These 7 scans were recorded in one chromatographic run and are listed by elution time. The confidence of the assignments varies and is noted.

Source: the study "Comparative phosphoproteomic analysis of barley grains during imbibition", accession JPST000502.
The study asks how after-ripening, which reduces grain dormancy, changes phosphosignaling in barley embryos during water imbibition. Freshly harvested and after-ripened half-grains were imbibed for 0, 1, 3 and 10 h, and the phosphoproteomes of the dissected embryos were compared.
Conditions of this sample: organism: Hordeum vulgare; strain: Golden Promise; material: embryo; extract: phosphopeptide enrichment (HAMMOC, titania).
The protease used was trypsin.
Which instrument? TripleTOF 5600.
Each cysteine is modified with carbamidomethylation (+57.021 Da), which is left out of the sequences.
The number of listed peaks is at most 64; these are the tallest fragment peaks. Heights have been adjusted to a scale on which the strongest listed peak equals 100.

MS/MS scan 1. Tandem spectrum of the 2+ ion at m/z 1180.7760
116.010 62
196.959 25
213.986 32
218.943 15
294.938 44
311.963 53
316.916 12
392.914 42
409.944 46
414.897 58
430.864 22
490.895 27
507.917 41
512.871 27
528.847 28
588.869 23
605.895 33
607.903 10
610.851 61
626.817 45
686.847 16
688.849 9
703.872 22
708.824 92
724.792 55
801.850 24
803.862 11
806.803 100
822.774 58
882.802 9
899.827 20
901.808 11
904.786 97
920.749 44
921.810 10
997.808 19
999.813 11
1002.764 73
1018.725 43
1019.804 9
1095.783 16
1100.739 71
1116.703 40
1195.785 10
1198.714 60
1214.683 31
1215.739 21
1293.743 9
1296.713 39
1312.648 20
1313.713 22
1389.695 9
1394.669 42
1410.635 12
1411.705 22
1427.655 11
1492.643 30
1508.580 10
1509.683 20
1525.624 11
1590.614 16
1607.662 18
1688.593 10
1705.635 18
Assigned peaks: no ion series assigned
Suggested sequence: unassigned
Neutral mass: 2359.537 Da

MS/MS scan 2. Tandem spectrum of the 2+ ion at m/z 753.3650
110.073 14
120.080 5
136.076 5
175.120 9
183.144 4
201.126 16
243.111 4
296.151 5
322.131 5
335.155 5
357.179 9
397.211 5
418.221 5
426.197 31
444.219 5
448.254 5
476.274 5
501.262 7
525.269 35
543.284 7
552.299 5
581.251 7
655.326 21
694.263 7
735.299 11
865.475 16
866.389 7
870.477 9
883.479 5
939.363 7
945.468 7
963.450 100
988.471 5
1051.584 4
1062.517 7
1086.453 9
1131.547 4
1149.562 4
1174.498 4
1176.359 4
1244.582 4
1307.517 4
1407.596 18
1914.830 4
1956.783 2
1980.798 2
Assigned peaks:
201.126	a2
357.179	b3
418.221	y4
426.197	b4-H2O
501.262	y5-H3PO4
525.269	b5-H2O
543.284	b5
735.299	y7-H2O
865.475	y9-H3PO4
866.389	y8
963.450	y9
1051.584	y11-H3PO4
1062.517	y10
1131.547	y11-H2O
1149.562	y11
Suggested sequence: DLQSVPLPGT(+79.97)PSSK [80%]; DLQSVPLPGTPSS(+79.97)K [5%]; other [15%]
These differ only in where the modification sits.
Neutral mass: 1504.715 Da

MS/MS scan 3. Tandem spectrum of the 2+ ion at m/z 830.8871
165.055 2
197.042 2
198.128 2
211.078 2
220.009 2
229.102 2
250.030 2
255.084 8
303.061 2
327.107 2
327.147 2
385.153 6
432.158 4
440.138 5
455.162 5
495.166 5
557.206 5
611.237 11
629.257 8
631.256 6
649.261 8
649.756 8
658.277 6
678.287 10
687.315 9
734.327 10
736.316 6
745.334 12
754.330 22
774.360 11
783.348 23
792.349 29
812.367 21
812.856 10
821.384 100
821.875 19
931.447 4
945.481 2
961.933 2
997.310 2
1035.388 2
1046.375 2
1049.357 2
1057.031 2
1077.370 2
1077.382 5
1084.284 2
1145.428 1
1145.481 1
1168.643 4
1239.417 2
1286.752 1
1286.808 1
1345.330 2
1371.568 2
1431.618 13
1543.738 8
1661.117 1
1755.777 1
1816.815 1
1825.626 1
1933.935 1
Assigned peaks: no ion series assigned
Suggested sequence: not identified
Neutral mass: 1659.760 Da

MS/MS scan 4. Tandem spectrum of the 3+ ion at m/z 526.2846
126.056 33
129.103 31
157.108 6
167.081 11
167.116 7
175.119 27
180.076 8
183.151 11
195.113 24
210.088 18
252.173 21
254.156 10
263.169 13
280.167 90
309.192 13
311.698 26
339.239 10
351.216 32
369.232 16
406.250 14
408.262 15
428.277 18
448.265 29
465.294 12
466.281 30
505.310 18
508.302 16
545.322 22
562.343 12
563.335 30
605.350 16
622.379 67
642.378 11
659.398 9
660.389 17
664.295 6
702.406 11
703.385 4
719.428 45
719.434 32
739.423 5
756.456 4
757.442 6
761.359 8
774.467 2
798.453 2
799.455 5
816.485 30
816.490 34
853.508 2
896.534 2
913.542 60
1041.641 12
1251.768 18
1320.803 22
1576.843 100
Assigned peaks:
157.108	y1-H2O
175.119	y1
263.169	y4^2
311.698	y5^2
339.239	internal-PLK
351.216	internal-PPR
428.277	y3
448.265	internal-PPPR
508.302	y4-NH3
545.322	internal-PPPPR
605.350	y5-NH3
622.379	y5
642.378	internal-PPPPPR
664.295	b6
702.406	y6-NH3
719.434	y6
761.359	b7
799.455	y7-NH3
816.485	y7
913.542	y8
1041.641	y9
1251.768	y11
1320.803	y12-H3PO4
1576.843	p
Suggested sequence: ASS(+79.97)PLKPPPPPPRR [75%]; AS(+79.97)SPLKPPPPPPRR [20%]
These differ only in where the modification sits.
Neutral mass: 1575.832 Da

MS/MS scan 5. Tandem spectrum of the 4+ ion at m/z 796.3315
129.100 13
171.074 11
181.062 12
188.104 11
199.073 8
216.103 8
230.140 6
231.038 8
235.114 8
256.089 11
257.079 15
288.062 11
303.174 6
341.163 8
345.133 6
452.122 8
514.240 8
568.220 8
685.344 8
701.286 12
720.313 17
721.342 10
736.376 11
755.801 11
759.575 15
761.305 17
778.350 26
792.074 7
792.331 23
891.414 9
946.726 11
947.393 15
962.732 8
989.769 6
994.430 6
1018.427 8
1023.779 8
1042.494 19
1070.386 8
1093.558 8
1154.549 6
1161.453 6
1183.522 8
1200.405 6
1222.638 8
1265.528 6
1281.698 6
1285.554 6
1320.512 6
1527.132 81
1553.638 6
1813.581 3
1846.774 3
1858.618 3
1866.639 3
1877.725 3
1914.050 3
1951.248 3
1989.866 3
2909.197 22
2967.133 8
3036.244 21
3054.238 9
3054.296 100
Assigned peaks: no ion series assigned
Suggested sequence: not identified
Neutral mass: 3181.297 Da

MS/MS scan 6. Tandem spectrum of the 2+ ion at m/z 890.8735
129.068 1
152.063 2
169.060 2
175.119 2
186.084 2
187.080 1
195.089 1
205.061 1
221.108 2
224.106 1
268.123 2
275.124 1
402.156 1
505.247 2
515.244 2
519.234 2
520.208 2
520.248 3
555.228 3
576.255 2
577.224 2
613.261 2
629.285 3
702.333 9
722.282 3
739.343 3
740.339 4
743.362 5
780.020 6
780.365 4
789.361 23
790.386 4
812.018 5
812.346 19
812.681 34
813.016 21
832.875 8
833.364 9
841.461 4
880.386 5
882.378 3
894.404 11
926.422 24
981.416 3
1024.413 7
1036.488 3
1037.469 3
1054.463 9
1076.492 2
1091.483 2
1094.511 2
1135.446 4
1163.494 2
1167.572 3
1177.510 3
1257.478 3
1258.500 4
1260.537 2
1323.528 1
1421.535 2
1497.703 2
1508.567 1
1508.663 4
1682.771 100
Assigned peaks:
169.060	b2-NH3
175.119	y1
186.084	b2
402.156	b4
629.285	b6
702.333	y6-H3PO4
739.343	b7-H2O
789.361	y7-H3PO4
882.378	p-NH3^2
894.404	b8
926.422	y8-H3PO4
981.416	b9
1024.413	y8
1054.463	y9-H3PO4
1076.492	b10-H2O
1094.511	b10
1135.446	y9-NH3
1167.572	y10-H3PO4
1421.535	b12
1497.703	y13-H3PO4
1508.663	b14-H3PO4
Suggested sequence: GQESNLQHSLS(+79.97)CNAR [50%]; GQESNIQHSLS(+79.97)CNAR [50%]
Mass alone cannot separate the I and L versions.
Neutral mass: 1779.732 Da

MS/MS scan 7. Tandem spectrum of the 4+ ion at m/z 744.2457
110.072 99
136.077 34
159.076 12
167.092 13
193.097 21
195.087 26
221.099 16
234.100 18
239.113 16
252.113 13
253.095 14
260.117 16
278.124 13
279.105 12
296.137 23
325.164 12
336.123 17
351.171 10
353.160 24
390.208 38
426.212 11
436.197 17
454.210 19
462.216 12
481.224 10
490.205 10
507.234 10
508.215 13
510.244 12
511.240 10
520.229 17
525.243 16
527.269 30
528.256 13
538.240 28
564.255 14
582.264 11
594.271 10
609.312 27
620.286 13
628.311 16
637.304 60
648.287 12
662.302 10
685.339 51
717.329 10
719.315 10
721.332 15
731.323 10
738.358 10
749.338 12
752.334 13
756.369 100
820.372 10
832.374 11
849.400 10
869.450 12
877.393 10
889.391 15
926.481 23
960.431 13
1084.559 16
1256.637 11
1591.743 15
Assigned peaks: no ion series assigned
Suggested sequence: unidentified
Neutral mass: 2972.954 Da